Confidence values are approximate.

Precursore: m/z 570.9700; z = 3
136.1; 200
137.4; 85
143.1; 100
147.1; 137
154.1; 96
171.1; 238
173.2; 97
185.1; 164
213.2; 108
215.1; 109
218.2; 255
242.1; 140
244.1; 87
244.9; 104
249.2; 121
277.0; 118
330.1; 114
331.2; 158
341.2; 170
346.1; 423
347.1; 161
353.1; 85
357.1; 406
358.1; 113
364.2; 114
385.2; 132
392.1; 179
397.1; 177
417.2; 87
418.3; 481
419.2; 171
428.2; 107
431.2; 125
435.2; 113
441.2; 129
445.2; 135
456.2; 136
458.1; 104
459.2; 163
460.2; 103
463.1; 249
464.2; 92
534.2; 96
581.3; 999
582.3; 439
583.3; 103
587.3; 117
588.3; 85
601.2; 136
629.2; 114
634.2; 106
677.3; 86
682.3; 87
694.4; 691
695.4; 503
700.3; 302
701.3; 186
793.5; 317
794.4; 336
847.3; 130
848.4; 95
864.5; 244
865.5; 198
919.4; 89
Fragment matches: 147.1 is y_1 +K; 218.2 is y_2 +A; 331.2 is y_3 +I; 418.3 is y_4 +S; 581.3 is y_5 +Y; 694.4 is y_6 +L; 793.5 is y_7 +V; 864.5 is y_8 +A; 242.1 is b_2 +IQ; 357.1 is b_3 +D; 456.2 is b_4 +V; 700.3 is b_6 +DE; 847.3 is b_7 +F; 428.2 is a_4; 136.1 is imm Y; 358.1 is b_3 M+1; 419.2 is y_4 M+1; 582.3 is y_5 M+1
Likeliest peptide: IQDVDEFAVLYSIAK
Assignment confidence: 0.99
Mods: none; Intensity explained: 45%; Bond coverage: 12 of 14; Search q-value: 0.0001; From protein: Gas vesicle synthesis GvpLGvpF (Tery_2339, Q112L5); Species: Trichodesmium erythraeum; Observed mass: 1709.888 Da; Order not shown by the fragments: I1-Q2, D5-E6

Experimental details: organism=Trichodesmium erythraeum IMS101. Experimental condition: strain: IMS101. The sample was digested using trypsin. MS instrument: Orbitrap Fusion. Fragment m/z values are accurate only to about 0.5.